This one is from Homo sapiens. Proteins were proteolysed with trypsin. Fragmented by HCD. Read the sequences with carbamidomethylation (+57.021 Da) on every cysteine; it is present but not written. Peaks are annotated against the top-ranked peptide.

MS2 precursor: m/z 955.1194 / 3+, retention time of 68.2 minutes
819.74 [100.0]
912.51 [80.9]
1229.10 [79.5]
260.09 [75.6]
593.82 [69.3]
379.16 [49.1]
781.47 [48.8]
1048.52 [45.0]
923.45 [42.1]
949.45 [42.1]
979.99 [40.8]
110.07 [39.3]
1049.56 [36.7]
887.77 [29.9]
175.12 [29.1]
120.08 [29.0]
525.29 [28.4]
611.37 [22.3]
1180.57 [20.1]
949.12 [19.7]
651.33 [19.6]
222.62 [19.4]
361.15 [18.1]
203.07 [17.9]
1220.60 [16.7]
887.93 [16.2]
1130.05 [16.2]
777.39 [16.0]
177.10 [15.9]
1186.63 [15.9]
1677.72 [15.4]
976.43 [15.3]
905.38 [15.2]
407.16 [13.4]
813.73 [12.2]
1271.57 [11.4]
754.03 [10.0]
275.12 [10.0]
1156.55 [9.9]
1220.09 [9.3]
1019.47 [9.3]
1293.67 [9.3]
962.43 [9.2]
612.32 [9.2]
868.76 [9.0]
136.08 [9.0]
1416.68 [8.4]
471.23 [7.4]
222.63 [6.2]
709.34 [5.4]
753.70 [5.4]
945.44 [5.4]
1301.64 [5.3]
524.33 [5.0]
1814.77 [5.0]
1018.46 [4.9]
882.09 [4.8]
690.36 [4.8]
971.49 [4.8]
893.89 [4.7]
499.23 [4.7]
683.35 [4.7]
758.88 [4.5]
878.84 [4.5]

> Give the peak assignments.
175.12 is y1, 524.33 is y4, 611.37 is y5, 781.47 is y7, 912.51 is y8, 1049.56 is y9, 525.29 is y9 2+, 1186.63 is y10, 593.82 is y10 2+, 1301.64 is y11, 651.33 is y11 2+, 1416.68 is y12, 887.93 is y15 2+, 923.45 is y16 2+, 979.99 is y17 2+, 1048.52 is y18 2+, 1130.05 is y19 2+, 1180.57 is y20 2+, 1229.10 is y21 2+, 868.76 is y22 3+, 887.77 is y23 3+, 203.07 is b2, 260.09 is b3, 407.16 is b4, 905.38 is b8, 1018.46 is b9, 1677.72 is b15, 1814.77 is b16, 976.43 is b17 2+, 1220.09 is y21-H2O 2+, 1220.60 is y21-NH3 2+, 379.16 is a4, 949.12 is p-H2O 3+, 949.45 is p-NH3 3+, 275.12 is int(HH), 499.23 is int(PTYH), 612.32 is int(PTYHL), 683.35 is int(PTYHLA), 110.07 is H immonium, 120.08 is F immonium, 136.08 is Y immonium

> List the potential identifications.
SDGFPTYHLACVVDDHHMGISHVLR
ID confidence: very strong